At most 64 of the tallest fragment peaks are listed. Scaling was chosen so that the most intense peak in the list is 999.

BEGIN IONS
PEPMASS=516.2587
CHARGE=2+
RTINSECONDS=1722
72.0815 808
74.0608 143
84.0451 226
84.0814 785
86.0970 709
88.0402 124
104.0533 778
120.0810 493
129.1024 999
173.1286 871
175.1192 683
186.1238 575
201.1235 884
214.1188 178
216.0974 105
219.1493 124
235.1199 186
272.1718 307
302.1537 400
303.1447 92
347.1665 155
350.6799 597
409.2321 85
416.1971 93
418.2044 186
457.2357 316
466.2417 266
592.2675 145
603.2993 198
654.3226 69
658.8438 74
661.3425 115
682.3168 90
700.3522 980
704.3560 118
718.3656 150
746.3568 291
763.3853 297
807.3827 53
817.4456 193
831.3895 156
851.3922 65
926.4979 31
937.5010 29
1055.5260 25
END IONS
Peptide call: SLMPHYQR (0.99)
Mods: none | Molecular formula: C45H70N14O12S | Monoisotopic mass: 1030.5018 Da | Bond coverage: 5 of 7 | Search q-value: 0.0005 | From protein: Zinc finger protein 462 (Znf462, B1AWL2) | Position in protein: 931-938 | Protein's organism: Mus musculus | Observed mass: 1030.503 Da | Order taken from the database: S1-L2, Y6-Q7
Peak annotations: y5 = 700.3522 | b2 = 201.1235 | a2 = 173.1286 | immonium M = 104.0533 | immonium L/I = 86.0970 | y1 = 175.1192 | y5++ = 350.6799 | y4++ = 302.1537 | y3 = 466.2417 | immonium Q-NH3 = 84.0451 | y4 = 603.2993 | internal PH = 235.1199 | y6 = 831.3895 | y6++ = 416.1971

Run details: The sample is from Mus musculus. Recorded for this sample: material: nuclear extract; extract: GFP-trap immunoprecipitate. The digest was prepared with trypsin. These are HCD spectra acquired on Q Exactive HF-X.